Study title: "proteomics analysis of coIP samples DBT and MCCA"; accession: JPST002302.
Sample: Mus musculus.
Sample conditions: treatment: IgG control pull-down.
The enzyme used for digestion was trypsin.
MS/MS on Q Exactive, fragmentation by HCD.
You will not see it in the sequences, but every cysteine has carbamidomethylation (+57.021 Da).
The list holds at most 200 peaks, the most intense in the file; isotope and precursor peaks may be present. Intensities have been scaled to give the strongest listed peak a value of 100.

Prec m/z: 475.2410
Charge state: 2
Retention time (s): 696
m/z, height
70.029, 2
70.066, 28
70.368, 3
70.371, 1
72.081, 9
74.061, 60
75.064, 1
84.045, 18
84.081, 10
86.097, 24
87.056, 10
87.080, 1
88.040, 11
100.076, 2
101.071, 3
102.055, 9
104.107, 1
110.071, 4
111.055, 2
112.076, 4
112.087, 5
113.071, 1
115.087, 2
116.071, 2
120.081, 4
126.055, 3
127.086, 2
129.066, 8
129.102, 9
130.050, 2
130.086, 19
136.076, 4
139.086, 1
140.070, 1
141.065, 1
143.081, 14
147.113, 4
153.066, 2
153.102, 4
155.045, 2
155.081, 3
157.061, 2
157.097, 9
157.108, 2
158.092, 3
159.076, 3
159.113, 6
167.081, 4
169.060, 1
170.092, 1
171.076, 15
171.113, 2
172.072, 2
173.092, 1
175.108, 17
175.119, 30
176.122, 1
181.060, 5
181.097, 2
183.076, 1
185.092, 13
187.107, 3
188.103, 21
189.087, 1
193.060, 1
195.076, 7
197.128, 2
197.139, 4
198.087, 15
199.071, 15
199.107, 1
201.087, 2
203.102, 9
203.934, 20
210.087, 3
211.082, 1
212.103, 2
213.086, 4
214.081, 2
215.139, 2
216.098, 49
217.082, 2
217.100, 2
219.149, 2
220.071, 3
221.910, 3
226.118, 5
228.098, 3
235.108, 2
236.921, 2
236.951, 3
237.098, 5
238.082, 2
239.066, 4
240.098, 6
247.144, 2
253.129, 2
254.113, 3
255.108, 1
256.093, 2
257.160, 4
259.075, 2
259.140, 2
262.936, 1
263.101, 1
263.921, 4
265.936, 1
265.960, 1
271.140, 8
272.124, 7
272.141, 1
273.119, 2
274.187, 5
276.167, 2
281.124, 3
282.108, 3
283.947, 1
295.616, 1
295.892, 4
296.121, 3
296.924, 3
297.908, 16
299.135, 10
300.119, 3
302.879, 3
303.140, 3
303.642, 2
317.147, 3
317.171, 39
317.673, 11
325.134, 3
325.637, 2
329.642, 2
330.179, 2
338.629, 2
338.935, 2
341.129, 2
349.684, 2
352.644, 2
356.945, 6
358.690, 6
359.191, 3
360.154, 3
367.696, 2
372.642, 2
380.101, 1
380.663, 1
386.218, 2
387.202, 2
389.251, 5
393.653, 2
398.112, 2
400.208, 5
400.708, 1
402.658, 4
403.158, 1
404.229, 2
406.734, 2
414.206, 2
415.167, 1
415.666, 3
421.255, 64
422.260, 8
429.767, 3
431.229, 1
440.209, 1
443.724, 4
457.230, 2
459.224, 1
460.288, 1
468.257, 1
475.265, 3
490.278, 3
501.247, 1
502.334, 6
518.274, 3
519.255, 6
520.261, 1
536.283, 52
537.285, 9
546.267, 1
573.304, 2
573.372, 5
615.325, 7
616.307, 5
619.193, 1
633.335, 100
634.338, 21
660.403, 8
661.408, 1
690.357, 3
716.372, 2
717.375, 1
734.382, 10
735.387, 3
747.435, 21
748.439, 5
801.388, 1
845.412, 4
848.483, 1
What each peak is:
175.12  y1 +R
274.19  y2 +V
421.26  y3 +F
536.28  y4 +N[Deamidated]
633.34  y5 +P
317.17  y5++
734.38  y6 +T
367.70  y6++
216.10  b2 +NT
317.15  b3 +T
157.11  y1-H2O
158.09  y1-NH3
257.16  y2-NH3
404.23  y3-NH3
518.27  y4-H2O
519.26  y4-NH3
616.31  y5-NH3
716.37  y6-H2O
358.69  y6-H2O++
198.09  b2-H2O
199.07  b2-NH3
299.14  b3-H2O
300.12  b3-NH3
87.06  a1
188.10  a2
171.11  internal TP-CO
175.11  internal TT-CO
181.10  internal TP-H2O
185.09  internal PN[Deamidated]-CO
199.11  internal TP
203.10  internal TT
213.09  internal PN[Deamidated]
219.15  internal FV-CO
235.11  internal N[Deamidated]F-CO
247.14  internal FV
263.10  internal N[Deamidated]F
360.15  internal PN[Deamidated]F
459.22  internal PN[Deamidated]FV
70.07  imm P
72.08  imm V
74.06  imm T
112.09  imm R-NH3
120.08  imm F
75.06  imm T 13C
176.12  y1 13C
217.10  b2 13C
317.67  y5++ 13C
359.19  y6-H2O++ 13C
422.26  y3 13C
520.26  y4-NH3 13C
537.29  y4 13C
634.34  y5 13C
717.38  y6-H2O 13C
735.39  y6 13C
Peptide: NTTPN[Deamidated]FVR (99%)
Modifications: deamidation on N5; Formula: C41H64N12O14; Source protein: Myosin-11 (Myh11, Q69ZX3)